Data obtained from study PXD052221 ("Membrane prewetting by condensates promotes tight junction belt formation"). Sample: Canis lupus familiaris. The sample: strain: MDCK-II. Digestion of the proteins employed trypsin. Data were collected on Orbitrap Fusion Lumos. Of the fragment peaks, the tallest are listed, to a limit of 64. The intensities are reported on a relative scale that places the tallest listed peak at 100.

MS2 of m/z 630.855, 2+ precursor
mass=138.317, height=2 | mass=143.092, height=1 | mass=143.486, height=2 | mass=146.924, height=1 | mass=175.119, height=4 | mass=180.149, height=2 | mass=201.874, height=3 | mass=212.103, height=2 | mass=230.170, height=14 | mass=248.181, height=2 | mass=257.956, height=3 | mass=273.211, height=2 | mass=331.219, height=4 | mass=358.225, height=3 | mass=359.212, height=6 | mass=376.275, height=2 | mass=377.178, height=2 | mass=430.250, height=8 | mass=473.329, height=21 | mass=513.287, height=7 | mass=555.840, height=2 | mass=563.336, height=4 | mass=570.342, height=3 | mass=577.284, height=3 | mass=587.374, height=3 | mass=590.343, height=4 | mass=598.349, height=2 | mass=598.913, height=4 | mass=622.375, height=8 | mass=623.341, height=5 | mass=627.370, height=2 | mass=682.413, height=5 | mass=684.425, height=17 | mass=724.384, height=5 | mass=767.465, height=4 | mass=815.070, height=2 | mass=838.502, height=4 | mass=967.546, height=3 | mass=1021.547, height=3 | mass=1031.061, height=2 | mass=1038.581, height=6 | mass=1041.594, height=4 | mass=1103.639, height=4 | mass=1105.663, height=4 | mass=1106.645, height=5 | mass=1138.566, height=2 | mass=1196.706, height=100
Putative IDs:
1. [+229.1629]-EAM[+15.9949]PNPK[+229.1629]: 0.99
Mods: a TMT 6/10/11-plex tag on the N-terminus, oxidation on M3 and a TMT 6/10/11-plex tag on K7
Monoisotopic mass: 1259.6950 Da
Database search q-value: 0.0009
Organism: Canis lupus
Measured neutral mass: 1259.695 Da
Order taken from the database: none
Peak assignments:
intact tag	230.170
a1	331.219
b1	359.212
y1	376.275
b2	430.250
y2	473.329
b3-CH4SO	513.287
y3-NH3	570.342
b3	577.284
y3	587.374
y4	684.425
b5-CH4SO	724.384
y5-CH4SO	767.465
y6-CH4SO	838.502